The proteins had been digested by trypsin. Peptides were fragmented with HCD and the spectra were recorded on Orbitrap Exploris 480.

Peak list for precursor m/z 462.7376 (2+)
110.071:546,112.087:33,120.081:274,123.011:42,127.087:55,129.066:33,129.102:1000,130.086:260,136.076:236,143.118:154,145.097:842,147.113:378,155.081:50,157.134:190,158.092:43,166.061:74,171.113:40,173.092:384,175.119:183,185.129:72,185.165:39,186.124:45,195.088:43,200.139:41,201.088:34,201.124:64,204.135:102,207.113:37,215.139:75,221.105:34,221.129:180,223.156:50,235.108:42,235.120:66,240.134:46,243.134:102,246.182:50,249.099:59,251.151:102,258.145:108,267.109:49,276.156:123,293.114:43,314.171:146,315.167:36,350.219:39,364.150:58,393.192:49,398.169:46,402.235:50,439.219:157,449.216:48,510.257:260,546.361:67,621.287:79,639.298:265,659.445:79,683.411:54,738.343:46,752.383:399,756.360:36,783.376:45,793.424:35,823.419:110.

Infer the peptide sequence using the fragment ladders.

The precursor appears at m/z 462.7376 with charge 2+; its neutral mass is 923.461 Da.

Here is the y series, read from the C-terminus and starting from water plus a proton (19.018):
y1 147.113: +128.095 = K
y2 276.156: +129.043 = E
y3 439.219: +163.063 = Y
y4 510.257: +71.038 = A
y5 639.298: +129.041 = E
y6 752.383: +113.085 = L/I
y7 823.419: +71.036 = A
Remainder from the last y ion to MH+: 101.05 = T

Sequence matched: TALEAYEK (theoretical mass 923.460 Da). The ladders do not distinguish L from I.

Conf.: firm
Annotated peaks:
y1-H2O 129.10
a2 145.10
y6 752.38
b2 173.09
y1 147.11
y5 639.30
y1-NH3 130.09
y4 510.26
immonium Y 136.08
int(AL-CO) 157.13
y3 439.22
int(ALE) 314.17
y2 276.16
y7 823.42
y2-H2O 258.15
int(LE) 243.13
y5-H2O 621.29
int(LE-CO) 215.14
int(AL) 185.13
int(EAY) 364.15
b2-H2O 155.08
int(YE) 293.11
int(AY) 235.11
int(AY-CO) 207.11
int(EA) 201.09